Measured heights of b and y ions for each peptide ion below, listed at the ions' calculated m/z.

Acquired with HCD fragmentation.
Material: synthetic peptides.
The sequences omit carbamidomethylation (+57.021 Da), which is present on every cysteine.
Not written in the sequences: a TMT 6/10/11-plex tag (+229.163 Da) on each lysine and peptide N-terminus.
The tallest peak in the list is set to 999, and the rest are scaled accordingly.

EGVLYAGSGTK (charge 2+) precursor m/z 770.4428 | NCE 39
(359.213,470) (b1)
(376.276,350) (y1)
(416.234,599) (b2)
(477.323,120) (y2)
(515.303,999) (b3)
(534.345,270) (y3)
(621.377,180) (y4)
(628.387,729) (b4)
(678.398,509) (y5)
(749.435,519) (y6)
(791.450,410) (b5)
(862.487,190) (b6)
(912.499,400) (y7)
(919.509,110) (b7)
(1006.541,70) (b8)
(1025.583,240) (y8)
(1063.562,40) (b9)
(1124.651,40) (y9)
(1164.610,30) (b10)
(1181.673,140) (y10)

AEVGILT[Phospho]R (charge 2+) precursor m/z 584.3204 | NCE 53
(175.119,490) (y1)
(301.207,420) (b1)
(430.250,999) (b2)
(529.318,340) (b3)
(586.340,809) (b4)
(699.424,50) (b5)

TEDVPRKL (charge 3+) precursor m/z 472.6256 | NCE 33
(371.760,50) (y4 2+)
(421.295,999) (y5 2+)
(460.260,50) (b2)
(464.258,20) (b6 2+)
(478.808,60) (y6 2+)
(489.360,50) (y2)
(543.329,10) (y7 2+)
(575.287,569) (b3)
(674.356,40) (b4)

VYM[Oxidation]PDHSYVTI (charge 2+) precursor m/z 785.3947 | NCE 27
(233.150,50) (y2)
(329.239,30) (b1)
(492.302,10) (b2)
(494.742,170) (b6 2+)
(538.258,390) (b7 2+)
(619.789,659) (b8 2+)
(639.337,50) (b3)
(669.323,999) (b9 2+)
(719.372,30) (y6)
(719.847,280) (b10 2+)
(851.417,60) (b5)
(931.452,20) (y8)
(988.476,40) (b6)
(1075.508,20) (b7)

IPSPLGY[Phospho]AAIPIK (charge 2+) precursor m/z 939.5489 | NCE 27
(343.254,989) (b1)
(376.276,210) (y1)
(440.307,20) (b2)
(527.339,200) (b3)
(586.413,999) (y3)
(624.392,10) (b4)
(676.383,80) (y10 2+)
(699.497,60) (y4)
(737.476,80) (b5)
(768.425,370) (y12 2+)
(770.534,40) (y5)
(794.497,20) (b6)
(841.571,50) (y6)
(1037.527,20) (b7)
(1108.564,20) (b8)
(1141.622,50) (y8)
(1179.601,40) (b9)
(1292.685,360) (b10)
(1351.759,90) (y10)
(1502.822,60) (b12)
(1535.844,320) (y12)

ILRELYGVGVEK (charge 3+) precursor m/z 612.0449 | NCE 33
(302.697,50) (y3 2+)
(306.723,70) (b3 2+)
(331.208,20) (y4 2+)
(343.254,60) (b1)
(371.245,130) (b4 2+)
(376.276,380) (y1)
(380.742,30) (y5 2+)
(427.787,120) (b5 2+)
(505.318,669) (y2)
(509.318,170) (b6 2+)
(537.829,200) (b7 2+)
(587.363,509) (b8 2+)
(604.387,200) (y3)
(615.874,420) (b9 2+)
(661.408,999) (y4)
(665.408,280) (b10 2+)
(729.930,290) (b11 2+)
(746.440,140) (y11 2+)
(760.477,100) (y5)
(817.498,230) (y6)
(980.561,60) (y7)
(1074.651,60) (b7)
(1173.719,60) (b8)

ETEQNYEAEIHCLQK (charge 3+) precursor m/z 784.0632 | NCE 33
(359.213,80) (b1)
(376.276,450) (y1)
(389.228,20) (y4 2+)
(457.758,629) (y5 2+)
(460.260,90) (b2)
(504.334,480) (y2)
(514.300,160) (y6 2+)
(578.821,30) (y7 2+)
(589.303,200) (b3)
(614.339,80) (y8 2+)
(617.418,659) (y3)
(717.362,270) (b4)
(760.392,80) (y10 2+)
(777.449,999) (y4)
(787.370,170) (b11 2+)
(831.405,589) (b5)
(867.386,90) (b12 2+)
(914.508,649) (y5)
(987.957,40) (b14 2+)
(994.468,220) (b6)
(996.488,20) (y14 2+)
(1027.592,140) (y6)
(1123.510,290) (b7)
(1156.635,80) (y7)
(1194.548,220) (b8)
(1227.672,100) (y8)
(1323.590,669) (b9)
(1356.714,30) (y9)
(1436.674,220) (b10)